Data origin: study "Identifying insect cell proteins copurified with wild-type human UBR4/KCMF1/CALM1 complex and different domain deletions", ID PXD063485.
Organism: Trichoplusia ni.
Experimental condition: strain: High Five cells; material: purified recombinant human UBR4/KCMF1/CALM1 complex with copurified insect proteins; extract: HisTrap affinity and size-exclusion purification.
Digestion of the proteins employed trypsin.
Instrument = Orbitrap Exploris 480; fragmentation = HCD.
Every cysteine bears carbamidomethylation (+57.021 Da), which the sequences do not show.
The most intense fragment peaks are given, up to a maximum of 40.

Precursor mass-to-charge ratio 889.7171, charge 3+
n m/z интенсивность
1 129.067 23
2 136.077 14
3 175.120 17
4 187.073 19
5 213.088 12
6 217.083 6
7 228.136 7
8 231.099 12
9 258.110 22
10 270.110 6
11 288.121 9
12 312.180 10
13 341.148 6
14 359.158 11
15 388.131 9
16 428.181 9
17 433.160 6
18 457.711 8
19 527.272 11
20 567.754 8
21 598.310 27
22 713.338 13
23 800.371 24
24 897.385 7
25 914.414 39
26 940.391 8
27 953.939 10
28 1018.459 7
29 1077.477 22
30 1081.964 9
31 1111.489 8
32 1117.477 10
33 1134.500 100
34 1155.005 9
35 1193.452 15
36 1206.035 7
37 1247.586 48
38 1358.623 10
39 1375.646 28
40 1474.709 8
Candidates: {"AGETSGEETDTDVQLGYNSDASQHR": "99%"}
Modified residues: none | Formula: C106H163N33O48 | Theoretical neutral mass: 2666.1328 Da | Explained intensity: 95% | Backbone bonds with an ion: 18 of 24 | Protein: Talin-1 isoform X1 (LOC113499982, A0A7E5W6Y1) | Position in protein: 3133-3157 | Residues whose order the peaks leave open: A1-G2, G6-E7, T9-D12, S22-Q23
Ion assignments: 129.07 -> b2 | 136.08 -> imm Y | 175.12 -> y1 | 187.07 -> int. GE | 213.09 -> int. ET-H2O | 217.08 -> int. TD | 228.14 -> int. VQ | 231.10 -> int. ET | 258.11 -> b3 | 270.11 -> int. GET-H2O | 288.12 -> int. GET | 312.18 -> y2 | 341.15 -> b4-H2O | 359.16 -> b4 | 428.18 -> b5-H2O | 433.16 -> int. TDTD | 457.71 -> y8²⁺ | 527.27 -> y4 | 567.75 -> y10²⁺ | 598.31 -> y5 | 713.34 -> y6 | 800.37 -> y7 | 897.39 -> y8-NH3 | 914.41 -> y8 | 953.94 -> y17²⁺ | 1018.46 -> y18²⁺ | 1077.48 -> y9 | 1111.49 -> y20²⁺ | 1117.48 -> y10-NH3 | 1134.50 -> y10 | 1155.01 -> y21²⁺ | 1193.45 -> b12 | 1247.59 -> y11 | 1358.62 -> y12-NH3 | 1375.65 -> y12 | 1474.71 -> y13